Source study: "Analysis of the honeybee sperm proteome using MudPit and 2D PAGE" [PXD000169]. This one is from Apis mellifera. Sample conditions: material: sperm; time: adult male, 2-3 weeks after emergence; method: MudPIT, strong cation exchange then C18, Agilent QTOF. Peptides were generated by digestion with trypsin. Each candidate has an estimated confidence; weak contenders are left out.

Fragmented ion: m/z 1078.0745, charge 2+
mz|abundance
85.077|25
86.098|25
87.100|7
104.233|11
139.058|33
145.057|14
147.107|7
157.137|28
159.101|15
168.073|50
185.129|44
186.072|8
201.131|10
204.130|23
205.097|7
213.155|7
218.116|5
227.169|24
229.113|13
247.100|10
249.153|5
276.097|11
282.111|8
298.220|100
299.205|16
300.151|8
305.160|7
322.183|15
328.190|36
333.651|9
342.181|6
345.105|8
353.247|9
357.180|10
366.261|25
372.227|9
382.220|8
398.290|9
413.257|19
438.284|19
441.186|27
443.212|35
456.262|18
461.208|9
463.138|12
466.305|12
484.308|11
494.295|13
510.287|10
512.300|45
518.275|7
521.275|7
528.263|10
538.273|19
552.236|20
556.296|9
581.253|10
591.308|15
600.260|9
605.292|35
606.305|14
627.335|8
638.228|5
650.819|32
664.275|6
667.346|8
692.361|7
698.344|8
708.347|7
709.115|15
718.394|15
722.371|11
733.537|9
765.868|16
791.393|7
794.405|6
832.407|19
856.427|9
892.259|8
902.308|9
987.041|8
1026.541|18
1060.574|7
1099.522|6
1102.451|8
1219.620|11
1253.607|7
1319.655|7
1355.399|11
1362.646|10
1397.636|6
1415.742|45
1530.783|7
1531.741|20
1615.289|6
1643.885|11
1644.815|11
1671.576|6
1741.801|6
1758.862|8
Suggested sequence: AILVDLDPSSVNNVLSGAWGK, probability 99%
Modified residues: none
Formula: C96H155N25O31
Theoretical neutral mass: 2154.1321 Da
Precursor mass error: +1.1 ppm
Share of listed intensity explained: 38%
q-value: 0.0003
Measured neutral mass: 2154.134 Da
Order taken from the database: A1-I2, P8-V14, G17-W19, G20-K21
Explained peaks:
86.098: imm L/I
157.137: a2
185.129: b2
204.130: y2
298.220: b3
328.190: internal-LVD
443.212: internal-VDLD
484.308: a5
494.295: b5-H2O
512.300: b5
518.275: y5
605.292: y6
606.305: y6 isotope
650.819: y13-H2O++
708.347: y14++
718.394: y7
765.868: y15++
1415.742: y14
1530.783: y15
1643.885: y16
1741.801: y17-NH3
1758.862: y17